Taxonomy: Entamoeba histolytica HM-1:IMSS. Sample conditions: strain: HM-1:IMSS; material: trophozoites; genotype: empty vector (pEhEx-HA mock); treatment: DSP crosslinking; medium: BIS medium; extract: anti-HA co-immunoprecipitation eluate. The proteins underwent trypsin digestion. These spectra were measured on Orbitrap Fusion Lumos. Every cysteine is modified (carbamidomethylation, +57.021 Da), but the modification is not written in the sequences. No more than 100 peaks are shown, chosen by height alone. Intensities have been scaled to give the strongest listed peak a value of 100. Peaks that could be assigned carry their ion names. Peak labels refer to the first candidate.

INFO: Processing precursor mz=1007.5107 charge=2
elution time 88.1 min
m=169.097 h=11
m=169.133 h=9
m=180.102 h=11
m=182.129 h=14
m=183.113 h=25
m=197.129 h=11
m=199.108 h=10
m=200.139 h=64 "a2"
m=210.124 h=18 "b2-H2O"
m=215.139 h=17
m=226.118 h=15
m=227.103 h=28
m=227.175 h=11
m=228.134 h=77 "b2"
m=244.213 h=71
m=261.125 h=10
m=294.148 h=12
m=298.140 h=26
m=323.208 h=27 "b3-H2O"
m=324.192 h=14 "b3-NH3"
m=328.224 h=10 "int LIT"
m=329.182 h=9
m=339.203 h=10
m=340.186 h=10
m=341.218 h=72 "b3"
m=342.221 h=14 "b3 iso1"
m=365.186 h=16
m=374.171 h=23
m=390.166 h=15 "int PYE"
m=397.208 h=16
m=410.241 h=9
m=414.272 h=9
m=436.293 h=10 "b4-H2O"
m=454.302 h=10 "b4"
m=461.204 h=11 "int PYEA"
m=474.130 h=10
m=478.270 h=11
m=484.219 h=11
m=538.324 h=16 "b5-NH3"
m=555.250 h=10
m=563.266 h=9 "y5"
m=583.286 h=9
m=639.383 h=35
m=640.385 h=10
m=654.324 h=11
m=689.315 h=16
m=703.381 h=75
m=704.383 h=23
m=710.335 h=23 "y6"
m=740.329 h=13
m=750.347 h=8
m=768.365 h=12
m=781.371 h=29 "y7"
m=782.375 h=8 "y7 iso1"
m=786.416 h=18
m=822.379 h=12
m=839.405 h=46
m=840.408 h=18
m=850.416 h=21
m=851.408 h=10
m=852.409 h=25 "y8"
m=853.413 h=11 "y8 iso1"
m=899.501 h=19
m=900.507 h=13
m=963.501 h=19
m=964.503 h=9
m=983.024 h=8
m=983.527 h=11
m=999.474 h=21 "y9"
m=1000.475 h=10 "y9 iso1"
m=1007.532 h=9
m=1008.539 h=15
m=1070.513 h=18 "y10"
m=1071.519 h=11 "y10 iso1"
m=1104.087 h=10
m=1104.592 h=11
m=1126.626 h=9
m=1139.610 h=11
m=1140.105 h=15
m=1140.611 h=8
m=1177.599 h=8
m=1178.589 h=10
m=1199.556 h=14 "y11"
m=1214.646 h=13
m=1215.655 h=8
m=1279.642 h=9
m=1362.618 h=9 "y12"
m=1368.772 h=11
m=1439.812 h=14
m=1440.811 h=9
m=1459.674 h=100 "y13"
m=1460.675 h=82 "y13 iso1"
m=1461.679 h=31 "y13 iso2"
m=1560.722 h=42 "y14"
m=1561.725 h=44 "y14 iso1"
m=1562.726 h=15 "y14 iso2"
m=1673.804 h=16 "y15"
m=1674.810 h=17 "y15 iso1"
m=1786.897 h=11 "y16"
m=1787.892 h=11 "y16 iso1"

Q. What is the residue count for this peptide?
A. Its length is 18 residues.

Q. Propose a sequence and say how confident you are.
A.
1) QVLITPYEAFAAFDDSVK [0.99]

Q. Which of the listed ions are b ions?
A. b2, b3 and b4.